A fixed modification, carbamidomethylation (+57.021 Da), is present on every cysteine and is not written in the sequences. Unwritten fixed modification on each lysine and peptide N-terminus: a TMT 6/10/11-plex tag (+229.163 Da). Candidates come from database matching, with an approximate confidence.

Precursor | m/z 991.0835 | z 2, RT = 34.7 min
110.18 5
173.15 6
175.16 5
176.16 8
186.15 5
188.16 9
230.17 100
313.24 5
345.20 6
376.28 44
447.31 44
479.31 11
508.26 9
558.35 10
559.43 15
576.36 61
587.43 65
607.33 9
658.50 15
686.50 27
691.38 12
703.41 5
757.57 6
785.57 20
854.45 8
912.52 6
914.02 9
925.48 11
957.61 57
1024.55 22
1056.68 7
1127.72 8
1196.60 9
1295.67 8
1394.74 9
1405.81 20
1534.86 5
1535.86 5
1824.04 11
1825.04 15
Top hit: KVVGDVAYDEAK
Probability correct: 0.99
Other candidates: none found
PTMs: only the fixed ones
Theoretical neutral mass: 1980.1500 Da
Backbone bonds with an ion: 10 of 11
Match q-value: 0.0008
From protein: C-1-tetrahydrofolate synthase, cytoplasmic (Mthfd1, Q922D8)
Organism: Mus musculus
Residues whose order the peaks leave open: G4-D5
What each peak is: intact tag = 230.17; b1 = 587.43; y3 = 576.36; b5 = 957.61; y2 = 447.31; y1 = 376.28; b2 = 686.50; y7 = 1024.55; b9 = 1405.81; b3 = 785.57; a1 = 559.43; a2 = 658.50; y4 = 691.38; y6 = 925.48; y3-H2O = 558.35; y11 = 1394.74; y9 = 1196.60; b7 = 1127.72; y10 = 1295.67; y5 = 854.45; b6 = 1056.68; a3 = 757.57; b10 isotope = 1535.86; b10 = 1534.86; b9 2+ = 703.41

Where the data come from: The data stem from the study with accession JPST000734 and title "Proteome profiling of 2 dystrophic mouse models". The sample was prepared from Mus musculus. The sample: strain: C57BL/6 background; material: tibialis anterior muscle; health: mixed: healthy and Duchenne muscular dystrophy models; time: 16 weeks of age; multiplexed genotypes: wild type, mdx, mdx52 (3 mice each); fraction: IEF fraction 59. Enzyme used for proteolysis: trypsin. Instrument and fragmentation method: Q Exactive, HCD.